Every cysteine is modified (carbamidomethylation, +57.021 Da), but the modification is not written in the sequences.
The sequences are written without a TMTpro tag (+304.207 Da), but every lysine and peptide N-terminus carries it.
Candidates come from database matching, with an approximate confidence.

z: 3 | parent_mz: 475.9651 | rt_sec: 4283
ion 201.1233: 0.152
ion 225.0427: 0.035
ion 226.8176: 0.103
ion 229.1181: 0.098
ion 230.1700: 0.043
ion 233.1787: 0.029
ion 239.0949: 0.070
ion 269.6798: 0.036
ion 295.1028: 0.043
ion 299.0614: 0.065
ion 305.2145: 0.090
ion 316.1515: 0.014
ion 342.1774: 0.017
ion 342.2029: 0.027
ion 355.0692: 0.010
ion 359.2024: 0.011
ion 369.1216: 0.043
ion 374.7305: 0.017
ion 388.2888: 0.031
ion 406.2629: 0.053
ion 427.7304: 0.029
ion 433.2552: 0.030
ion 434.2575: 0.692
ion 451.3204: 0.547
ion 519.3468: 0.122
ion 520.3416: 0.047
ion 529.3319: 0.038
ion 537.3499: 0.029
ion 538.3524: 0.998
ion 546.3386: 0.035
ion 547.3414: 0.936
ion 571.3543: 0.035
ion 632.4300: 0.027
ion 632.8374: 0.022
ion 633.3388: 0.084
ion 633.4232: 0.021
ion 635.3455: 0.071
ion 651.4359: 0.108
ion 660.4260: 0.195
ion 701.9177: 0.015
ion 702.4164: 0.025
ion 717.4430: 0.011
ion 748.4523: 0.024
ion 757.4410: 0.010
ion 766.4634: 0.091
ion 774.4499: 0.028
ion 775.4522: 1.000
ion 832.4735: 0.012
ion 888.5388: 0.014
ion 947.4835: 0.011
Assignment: EILDLSK
Certainty: 0.60
Lower-ranked matches: EIIDLSK (0.35)
Mass alone cannot separate the I and L versions.
Neutral mass: 1424.873 Da
Fragment matches under the best match:
775.4522	b4
538.3524	y2
547.3414	b2
434.2575	b1
451.3204	y1
660.4260	b3
201.1233	int. LS
519.3468	a2
651.4359	y3
229.1181	int. LD
766.4634	y4
305.2145	cleaved tag
406.2629	a1
520.3416	y2-H2O
529.3319	b2-H2O
269.6798	y2^2
632.4300	a3
342.2029	int. ILD
748.4523	y4-H2O
633.4232	y3-H2O
374.7305	y4-H2O^2
316.1515	int. DLS
888.5388	b5
757.4410	b4-H2O

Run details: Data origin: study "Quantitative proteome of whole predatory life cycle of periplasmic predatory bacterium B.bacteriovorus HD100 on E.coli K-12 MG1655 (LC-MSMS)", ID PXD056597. The origin of the sample is Bdellovibrio bacteriovorus HD100. Proteins were proteolysed with trypsin. The measurements were made on Orbitrap Fusion Lumos.